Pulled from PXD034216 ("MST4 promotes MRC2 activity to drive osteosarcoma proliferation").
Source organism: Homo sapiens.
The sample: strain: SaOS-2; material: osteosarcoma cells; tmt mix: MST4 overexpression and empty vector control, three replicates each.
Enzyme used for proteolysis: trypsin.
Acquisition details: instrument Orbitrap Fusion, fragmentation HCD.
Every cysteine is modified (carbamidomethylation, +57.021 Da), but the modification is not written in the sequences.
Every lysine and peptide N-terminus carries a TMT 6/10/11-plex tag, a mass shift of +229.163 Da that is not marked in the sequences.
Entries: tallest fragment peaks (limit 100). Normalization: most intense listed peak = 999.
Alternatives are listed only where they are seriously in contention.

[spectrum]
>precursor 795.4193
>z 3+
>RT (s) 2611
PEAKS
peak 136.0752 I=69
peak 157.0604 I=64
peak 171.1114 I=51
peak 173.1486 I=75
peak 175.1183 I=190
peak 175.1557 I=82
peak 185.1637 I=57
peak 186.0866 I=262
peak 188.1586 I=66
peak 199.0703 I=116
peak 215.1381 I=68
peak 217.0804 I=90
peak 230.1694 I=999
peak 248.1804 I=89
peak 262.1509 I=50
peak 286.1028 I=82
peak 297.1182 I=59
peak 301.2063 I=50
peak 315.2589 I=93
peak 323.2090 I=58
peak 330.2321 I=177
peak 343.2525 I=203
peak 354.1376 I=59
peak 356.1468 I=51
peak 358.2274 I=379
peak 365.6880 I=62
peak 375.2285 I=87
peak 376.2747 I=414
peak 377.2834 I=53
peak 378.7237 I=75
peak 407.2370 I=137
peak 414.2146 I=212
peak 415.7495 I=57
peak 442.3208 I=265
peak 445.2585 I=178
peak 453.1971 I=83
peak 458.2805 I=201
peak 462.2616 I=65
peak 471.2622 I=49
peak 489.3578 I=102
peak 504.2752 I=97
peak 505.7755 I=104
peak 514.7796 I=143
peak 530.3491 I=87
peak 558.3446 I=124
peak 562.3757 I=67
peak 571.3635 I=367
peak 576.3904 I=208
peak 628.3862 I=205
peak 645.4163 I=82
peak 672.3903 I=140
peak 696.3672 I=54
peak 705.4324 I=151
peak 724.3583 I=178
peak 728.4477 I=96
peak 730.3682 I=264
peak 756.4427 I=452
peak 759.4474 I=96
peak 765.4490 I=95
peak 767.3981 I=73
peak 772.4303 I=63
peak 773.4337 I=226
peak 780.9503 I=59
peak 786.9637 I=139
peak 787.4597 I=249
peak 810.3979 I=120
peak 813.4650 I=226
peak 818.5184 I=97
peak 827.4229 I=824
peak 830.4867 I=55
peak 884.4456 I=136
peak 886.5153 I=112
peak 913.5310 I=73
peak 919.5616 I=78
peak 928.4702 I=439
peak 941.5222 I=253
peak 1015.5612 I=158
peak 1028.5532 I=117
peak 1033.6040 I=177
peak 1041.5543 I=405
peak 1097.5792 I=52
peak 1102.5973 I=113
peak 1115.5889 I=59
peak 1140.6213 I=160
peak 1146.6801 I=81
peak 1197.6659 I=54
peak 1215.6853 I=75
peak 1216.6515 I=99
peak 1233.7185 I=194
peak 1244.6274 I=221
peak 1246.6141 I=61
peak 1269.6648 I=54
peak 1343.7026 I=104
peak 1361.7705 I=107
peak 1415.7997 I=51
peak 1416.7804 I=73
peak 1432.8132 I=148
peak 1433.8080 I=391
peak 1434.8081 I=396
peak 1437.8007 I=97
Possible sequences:
  IVEGQGQSSEVITPPEEISR (99%)
Chemical formula: C99[13C]4H171N26[15N]O37; Monoisotopic mass: 2383.2434 Da; Error: -3.1 ppm; Share of listed intensity explained: 45%; Bond coverage: 17 of 19; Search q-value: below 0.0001; Source protein: Kinesin-like protein KIF1B (KIF1B, O60333); Protein positions: 1063-1082; Measured neutral mass: 2383.236 Da; Order not fixed by the main ion series: P15-E16, E17-I18
Interpreted peaks:
175.1183 → y1
230.1694 → tag ion
262.1509 → y2
315.2589 → a1
343.2525 → b1
356.1468 → int(PEE)
365.6880 → y6^2
414.2146 → y7^2
442.3208 → b2
453.1971 → int(PPEE)
504.2752 → y4
571.3635 → b3
628.3862 → b4
728.4477 → a5
730.3682 → y6
756.4427 → b5
810.3979 → y7-NH3
813.4650 → b6
827.4229 → y7
913.5310 → a7
928.4702 → y8
941.5222 → b7
1028.5532 → b8
1041.5543 → y9
1097.5792 → b9-H2O
1115.5889 → b9
1140.6213 → y10
1244.6274 → b10
1269.6648 → y11
1343.7026 → b11